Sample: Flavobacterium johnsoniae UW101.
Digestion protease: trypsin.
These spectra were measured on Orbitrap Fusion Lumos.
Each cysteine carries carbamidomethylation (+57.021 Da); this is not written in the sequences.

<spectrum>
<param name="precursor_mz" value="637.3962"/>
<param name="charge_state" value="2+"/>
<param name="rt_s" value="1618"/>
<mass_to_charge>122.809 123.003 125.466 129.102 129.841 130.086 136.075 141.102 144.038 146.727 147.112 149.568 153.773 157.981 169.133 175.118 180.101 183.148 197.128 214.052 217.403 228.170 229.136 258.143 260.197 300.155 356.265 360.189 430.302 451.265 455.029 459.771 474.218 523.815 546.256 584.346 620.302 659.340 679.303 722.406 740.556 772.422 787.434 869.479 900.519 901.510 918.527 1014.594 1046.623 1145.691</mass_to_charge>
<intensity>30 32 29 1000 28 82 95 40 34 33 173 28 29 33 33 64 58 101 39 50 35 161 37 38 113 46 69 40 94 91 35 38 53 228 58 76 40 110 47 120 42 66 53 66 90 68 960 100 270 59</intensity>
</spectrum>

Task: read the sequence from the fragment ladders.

For the precursor at m/z 637.3962 in charge state 2+, the neutral mass is 1272.778 Da.

y series, C-terminal end first, starting from the mass of water plus a proton (19.018):
y1 147.112: +128.094 = K
y2 260.197: +113.085 = L/I
y4 430.302: +170.105 = a mass that would fit A + V, or G + L/I
y6 722.406: +292.104 = a mass that would fit E + Y
y8 918.527: +196.121 = a mass that would fit P + V
y9 1046.623: +128.096 = K
y10 1145.691: +99.068 = V
From the last y ion up to MH+: 128.09 = K

b series, N-terminal end first, starting from the mass of a proton (1.007):
b2 228.170: +227.163 = a mass that would fit K + V
b3 356.265: +128.095 = K
b ion 901.510: +545.245 = residues not identified by this step
b ion 1014.594: +113.084 = L/I
Last b ion to MH+ minus water: 241.18 = a mass that would fit K + L/I

From b 901.510, y 430.302 and the neutral mass: 57.02 = G

From these steps alone: KVK<196.121><292.104>GLLK. L = Leu or Ile.

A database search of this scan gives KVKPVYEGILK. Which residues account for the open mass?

196.121 = PV (calculated 196.121)
292.104 = YE (calculated 292.106)
Total: 1272.781 Da calculated, 1272.778 Da from the precursor.

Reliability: near certain
Ion assignments: 129.102 y1-H2O, 918.527 y8, 1046.623 y9, 523.815 y9++, 147.112 y1, 228.170 b2, 722.406 y6, 260.197 y2, 659.340 internal-PVYEGI, 1014.594 b9, 136.075 Y immonium, 430.302 y4, 900.519 y8-H2O, 130.086 y1-NH3, 356.265 b3, 901.510 b8, 1145.691 y10, 546.256 internal-PVYEG, 300.155 internal-EGI, 360.189 internal-PVY, 197.128 internal-PV, 459.771 y8++, 169.133 internal-PV-CO